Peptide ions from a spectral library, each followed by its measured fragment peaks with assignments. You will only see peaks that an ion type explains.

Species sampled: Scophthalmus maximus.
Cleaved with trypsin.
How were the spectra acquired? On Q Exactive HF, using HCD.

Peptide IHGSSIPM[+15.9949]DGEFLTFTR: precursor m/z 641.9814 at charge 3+
110.071 910 imm H
120.081 999 imm F
175.119 357 y1
195.088 156 int(HG)
233.166 197 int(FL-CO)
245.097 287 int(PM[+15.9949])
251.151 172 b2
261.161 206 int(FL)
464.229 220 b5-H2O
524.284 481 y4
577.312 524 b6-H2O
595.319 858 b6
637.373 281 y5
665.313 590 y11(2+)
784.434 530 y6
913.484 178 y7
970.499 177 y8
1085.520 374 y9
Estimated confidence: 99%